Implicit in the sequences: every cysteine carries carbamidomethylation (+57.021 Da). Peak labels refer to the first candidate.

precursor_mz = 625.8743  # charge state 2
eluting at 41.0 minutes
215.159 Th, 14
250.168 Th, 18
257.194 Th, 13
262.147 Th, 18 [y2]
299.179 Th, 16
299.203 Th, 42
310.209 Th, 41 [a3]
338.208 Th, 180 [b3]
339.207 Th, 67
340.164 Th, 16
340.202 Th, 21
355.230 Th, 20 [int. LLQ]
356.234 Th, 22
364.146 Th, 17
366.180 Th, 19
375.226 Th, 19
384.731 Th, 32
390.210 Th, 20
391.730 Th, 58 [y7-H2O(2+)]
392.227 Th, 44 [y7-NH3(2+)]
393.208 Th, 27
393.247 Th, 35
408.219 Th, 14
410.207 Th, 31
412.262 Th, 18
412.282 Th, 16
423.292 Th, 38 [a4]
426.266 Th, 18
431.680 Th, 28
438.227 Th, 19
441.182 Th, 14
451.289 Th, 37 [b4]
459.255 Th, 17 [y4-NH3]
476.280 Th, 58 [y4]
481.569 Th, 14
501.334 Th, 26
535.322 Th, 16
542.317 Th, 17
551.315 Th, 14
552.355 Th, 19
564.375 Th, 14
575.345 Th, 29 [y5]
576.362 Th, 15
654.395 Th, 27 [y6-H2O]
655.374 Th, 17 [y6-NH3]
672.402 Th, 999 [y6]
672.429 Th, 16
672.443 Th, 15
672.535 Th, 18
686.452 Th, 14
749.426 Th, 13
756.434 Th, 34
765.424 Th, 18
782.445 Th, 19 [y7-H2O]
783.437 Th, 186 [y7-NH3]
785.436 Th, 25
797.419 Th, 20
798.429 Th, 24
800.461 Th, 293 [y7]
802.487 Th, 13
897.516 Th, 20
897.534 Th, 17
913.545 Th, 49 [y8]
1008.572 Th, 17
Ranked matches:
  [Glu->pyro-Glu]-ELLLQPVTISR: medium
Neutral mass: 1249.734 Da

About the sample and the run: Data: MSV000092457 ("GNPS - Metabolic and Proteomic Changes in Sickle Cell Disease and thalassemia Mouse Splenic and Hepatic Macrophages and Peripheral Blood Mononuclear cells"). Source organism: Mus musculus. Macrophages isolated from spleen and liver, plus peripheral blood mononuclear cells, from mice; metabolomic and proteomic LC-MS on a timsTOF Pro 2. Conditions of this sample: material: spleen macrophages; health: beta-thalassemia; genotype: Hbbth3/+ (heterozygous beta1/beta2 globin deletion). Protease for the digest: trypsin. Mass spectrometer used: timsTOF Pro 2.